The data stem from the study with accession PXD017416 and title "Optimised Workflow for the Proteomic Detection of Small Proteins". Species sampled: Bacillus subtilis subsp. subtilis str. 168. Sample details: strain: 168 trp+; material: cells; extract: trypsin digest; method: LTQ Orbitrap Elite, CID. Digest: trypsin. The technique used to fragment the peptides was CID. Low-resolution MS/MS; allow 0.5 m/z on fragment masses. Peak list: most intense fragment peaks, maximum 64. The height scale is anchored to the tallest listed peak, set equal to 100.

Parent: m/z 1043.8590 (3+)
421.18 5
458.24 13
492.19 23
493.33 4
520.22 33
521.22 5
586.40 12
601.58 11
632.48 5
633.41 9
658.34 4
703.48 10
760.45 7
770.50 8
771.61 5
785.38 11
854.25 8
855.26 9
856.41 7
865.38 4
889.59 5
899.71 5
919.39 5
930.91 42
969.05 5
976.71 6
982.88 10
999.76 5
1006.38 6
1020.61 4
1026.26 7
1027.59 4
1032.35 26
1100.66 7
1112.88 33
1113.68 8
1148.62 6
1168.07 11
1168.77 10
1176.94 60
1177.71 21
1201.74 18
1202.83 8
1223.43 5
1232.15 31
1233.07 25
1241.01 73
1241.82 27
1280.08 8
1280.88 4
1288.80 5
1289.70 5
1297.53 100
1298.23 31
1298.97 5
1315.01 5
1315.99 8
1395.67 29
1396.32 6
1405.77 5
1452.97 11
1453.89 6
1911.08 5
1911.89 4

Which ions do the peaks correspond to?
{"458.24": "y4", "586.40": "y5", "770.50": "y7", "999.76": "y9", "1100.66": "y10", "1201.74": "y11", "601.58": "y11²⁺", "854.25": "y16²⁺", "982.88": "y18²⁺", "1112.88": "y20²⁺", "1176.94": "y21²⁺", "1241.01": "y22²⁺", "1297.53": "y23²⁺", "865.38": "y23³⁺", "930.91": "y25³⁺", "1452.97": "y26²⁺", "969.05": "y26³⁺", "421.18": "b4-NH3", "520.22": "b5-NH3", "632.48": "b6-H2O", "633.41": "b6-NH3", "760.45": "b7-H2O", "889.59": "b8-NH3", "1020.61": "b9-NH3", "1148.62": "b10-H2O", "1405.77": "b12-H2O", "1168.07": "y21-NH3²⁺ or y21-H2O²⁺", "1395.67": "y25²⁺ or a12", "521.22": "b5-NH3 iso1", "771.61": "y7 iso1", "1202.83": "y11 iso1"}

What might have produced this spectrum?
{"QPDPVLQQMEQEYSAAITTNDALKPVSR": "secure, 99%"}

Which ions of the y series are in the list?
y4, y5, y7, y9, y10, y11, y16, y18, y20, y21, y22, y23, y25 and y26.